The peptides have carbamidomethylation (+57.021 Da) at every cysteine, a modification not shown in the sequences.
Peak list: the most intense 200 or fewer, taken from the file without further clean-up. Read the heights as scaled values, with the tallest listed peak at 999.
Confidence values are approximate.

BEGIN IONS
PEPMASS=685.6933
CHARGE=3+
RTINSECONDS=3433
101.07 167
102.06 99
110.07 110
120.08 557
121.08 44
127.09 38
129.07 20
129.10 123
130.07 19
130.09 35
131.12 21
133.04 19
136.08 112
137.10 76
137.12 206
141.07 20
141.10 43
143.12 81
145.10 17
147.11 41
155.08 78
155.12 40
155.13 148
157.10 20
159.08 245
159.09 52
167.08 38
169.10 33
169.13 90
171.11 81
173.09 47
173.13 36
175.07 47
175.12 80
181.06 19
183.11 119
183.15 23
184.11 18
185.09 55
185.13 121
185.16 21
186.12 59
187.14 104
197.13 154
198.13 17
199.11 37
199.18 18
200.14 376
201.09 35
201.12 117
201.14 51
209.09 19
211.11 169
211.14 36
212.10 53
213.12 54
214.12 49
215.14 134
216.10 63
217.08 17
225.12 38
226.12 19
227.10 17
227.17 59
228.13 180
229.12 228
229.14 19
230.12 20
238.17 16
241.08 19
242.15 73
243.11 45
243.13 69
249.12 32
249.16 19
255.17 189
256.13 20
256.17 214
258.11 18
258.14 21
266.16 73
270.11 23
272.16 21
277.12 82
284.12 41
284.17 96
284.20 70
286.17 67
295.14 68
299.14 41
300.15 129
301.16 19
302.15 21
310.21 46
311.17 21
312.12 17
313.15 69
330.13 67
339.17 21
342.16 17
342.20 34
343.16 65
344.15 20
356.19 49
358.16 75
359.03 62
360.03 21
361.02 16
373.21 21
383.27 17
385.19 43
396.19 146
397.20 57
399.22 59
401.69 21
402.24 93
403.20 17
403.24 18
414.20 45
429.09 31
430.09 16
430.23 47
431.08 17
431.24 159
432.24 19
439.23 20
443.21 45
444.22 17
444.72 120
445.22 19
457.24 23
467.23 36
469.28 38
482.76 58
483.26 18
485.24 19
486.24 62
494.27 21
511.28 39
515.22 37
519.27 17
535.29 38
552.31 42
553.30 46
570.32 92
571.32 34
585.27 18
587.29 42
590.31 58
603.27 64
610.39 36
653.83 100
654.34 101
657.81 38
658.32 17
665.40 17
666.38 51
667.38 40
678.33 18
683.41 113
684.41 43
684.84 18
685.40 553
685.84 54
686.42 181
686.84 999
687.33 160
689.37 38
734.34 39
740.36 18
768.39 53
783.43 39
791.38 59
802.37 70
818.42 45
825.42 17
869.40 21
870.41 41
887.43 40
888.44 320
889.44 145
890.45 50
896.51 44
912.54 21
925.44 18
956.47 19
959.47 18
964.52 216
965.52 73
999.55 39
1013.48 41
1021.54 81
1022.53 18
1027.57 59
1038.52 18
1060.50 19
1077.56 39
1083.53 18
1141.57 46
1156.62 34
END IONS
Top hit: ITLQNIPSQTAPGFTAEMK(+8)
Match confidence: confident, 99%
Modified residues: a heavy SILAC label on K19 | Formula: C84[13C]6H147N21[15N]2O29S | Intensity explained: 25% | Cleavages seen: 10 of 18 | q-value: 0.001 | From protein: Cytosolic carboxypeptidase 1 (AGTPBP1, Q9UPW5) | Observed mass: 2054.058 Da | Stretches of unproven order: I1-T2, L3-N5, P7-T10, G13-F14, A16-E17
Marked peaks:
| m/z | ion |
|---|---|
| 155.13 | y1 |
| 286.17 | y2 |
| 486.24 | y4 |
| 587.29 | y5 |
| 791.38 | y7 |
| 888.44 | y8 |
| 444.72 | y8++ |
| 959.47 | y9 |
| 215.14 | b2 |
| 570.32 | b5 |
| 683.41 | b6 |
| 137.12 | y1-H2O |
| 397.20 | y3-H2O |
| 678.33 | y13-NH3++ |
| 197.13 | b2-H2O |
| 310.21 | b3-H2O |
| 552.31 | b5-H2O |
| 553.30 | b5-NH3 |
| 665.40 | b6-H2O |
| 666.38 | b6-NH3 |
| 187.14 | a2 |
| 226.12 | int(APG) |
| 295.14 | int(PSQ-H2O) |
| 302.15 | int(PGF) |
| 313.15 | int(PSQ) |
| 356.19 | int(LQN) |
| 403.20 | int(PGFT) |
| 414.20 | int(PSQT) |
| 457.24 | int(TLQN) |
| 469.28 | int(LQNI) |
| 603.27 | int(PGFTAE) |
| 101.07 | Imm-Q |
| 102.06 | Imm-E |
| 120.08 | Imm-F |
| 121.08 | Imm-F iso1 |
| 198.13 | b2-H2O iso1 |
| 445.22 | y8++ iso1 |
| 889.44 | y8 iso1 |
| 890.45 | y8 iso2 |

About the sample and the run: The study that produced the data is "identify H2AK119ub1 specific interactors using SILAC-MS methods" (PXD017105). Source organism: Homo sapiens. Proteins were subjected to digestion with trypsin. MS/MS on Q Exactive, fragmentation by HCD.